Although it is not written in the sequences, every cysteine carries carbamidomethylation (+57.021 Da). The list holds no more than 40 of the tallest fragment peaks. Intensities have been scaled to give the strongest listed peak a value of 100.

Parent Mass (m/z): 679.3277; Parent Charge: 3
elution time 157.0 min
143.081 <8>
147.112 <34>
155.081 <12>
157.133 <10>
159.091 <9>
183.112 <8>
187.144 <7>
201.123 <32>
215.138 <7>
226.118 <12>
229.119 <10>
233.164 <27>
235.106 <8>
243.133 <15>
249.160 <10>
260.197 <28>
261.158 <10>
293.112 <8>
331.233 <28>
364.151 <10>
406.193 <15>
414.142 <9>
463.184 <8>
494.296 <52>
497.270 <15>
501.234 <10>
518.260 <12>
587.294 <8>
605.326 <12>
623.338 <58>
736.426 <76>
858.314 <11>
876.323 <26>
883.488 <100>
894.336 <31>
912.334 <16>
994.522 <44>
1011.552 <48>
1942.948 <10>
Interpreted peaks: 147.112: y1, 187.144: int(TL-CO), 201.123: a2, 215.138: int(TL), 229.119: b2, 233.164: int(FL-CO), 235.106: int(YA), 243.133: int(LE), 260.197: y2, 261.158: int(FL), 293.112: int(EY), 331.233: y3, 364.151: int(EYA), 406.193: int(LEY), 463.184: b4, 494.296: y4, 497.270: y8-H2O(2+), 518.260: int(QFLE), 605.326: y5-H2O, 623.338: y5, 736.426: y6, 883.488: y7, 894.336: b8-H2O, 912.334: b8, 994.522: y8-NH3, 1011.552: y8
Candidates, best first: {"LDSM(+15.99)CTSTLQFLEYALK": "confident, 99%"}
Elemental formula: C89H142N20O30S2; Theoretical neutral mass: 2034.9642 Da; Mass error: -1.4 ppm; Bond coverage: 11 of 16; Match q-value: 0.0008; Neutral mass: 2034.961 Da; Order not fixed by the main ion series: L1-D2, S3-M4, C5-T8

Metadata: Enzyme: trypsin. What were the spectra measured on? Q Exactive Plus.